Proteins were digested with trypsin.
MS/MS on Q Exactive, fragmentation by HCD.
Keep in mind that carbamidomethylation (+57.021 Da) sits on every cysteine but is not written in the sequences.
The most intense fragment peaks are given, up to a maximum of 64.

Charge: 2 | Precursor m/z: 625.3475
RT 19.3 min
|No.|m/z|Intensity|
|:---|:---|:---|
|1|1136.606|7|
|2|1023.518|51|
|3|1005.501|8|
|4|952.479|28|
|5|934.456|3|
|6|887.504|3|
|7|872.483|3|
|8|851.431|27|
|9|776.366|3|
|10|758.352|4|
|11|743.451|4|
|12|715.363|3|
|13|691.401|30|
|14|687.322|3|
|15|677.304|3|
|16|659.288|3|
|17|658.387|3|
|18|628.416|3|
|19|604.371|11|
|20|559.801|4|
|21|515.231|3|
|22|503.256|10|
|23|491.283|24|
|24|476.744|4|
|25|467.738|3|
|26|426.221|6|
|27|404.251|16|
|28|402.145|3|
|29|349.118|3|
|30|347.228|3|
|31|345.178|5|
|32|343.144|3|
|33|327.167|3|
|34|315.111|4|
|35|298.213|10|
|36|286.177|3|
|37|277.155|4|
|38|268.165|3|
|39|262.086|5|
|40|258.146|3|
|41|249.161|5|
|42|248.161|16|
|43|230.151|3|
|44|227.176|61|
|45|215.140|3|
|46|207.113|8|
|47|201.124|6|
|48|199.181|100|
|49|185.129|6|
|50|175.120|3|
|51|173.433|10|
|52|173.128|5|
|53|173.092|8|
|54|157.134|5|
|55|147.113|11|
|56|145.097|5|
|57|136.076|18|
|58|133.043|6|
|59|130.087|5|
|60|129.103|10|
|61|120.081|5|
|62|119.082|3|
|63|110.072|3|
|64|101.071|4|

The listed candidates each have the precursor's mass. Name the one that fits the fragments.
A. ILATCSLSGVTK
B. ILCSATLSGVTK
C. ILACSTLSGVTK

A; ILATCSLSGVTK. The matched b and y ions number 15 for A, 9 for B and 12 for C.

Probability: 99%
Peak identities: 129.103 [y1-H2O], 130.087 [y1-NH3], 133.043 [immonium C(cam)], 145.097 [AT-CO internal], 147.113 [y1], 157.134 [LA-CO internal], 173.092 [AT internal], 173.128 [SL-CO internal], 185.129 [LA internal], 199.181 [a2], 201.124 [SL internal], 227.176 [b2], 230.151 [y2-H2O], 248.161 [y2], 258.146 [LSG internal], 262.086 [TC internal], 268.165 [LAT-H2O internal], 286.177 [LAT internal], 298.213 [b3], 345.178 [SLSG internal], 347.228 [y3], 349.118 [TCS internal], 404.251 [y4], 426.221 [y8(2+)], 467.738 [y9-H2O(2+)], 476.744 [y9(2+)], 491.283 [y5], 503.256 [y10-H2O(2+)], 559.801 [y11-H2O(2+)], 604.371 [y6], 691.401 [y7], 851.431 [y8], 952.479 [y9], 1005.501 [y10-H2O], 1023.518 [y10], 1136.606 [y11]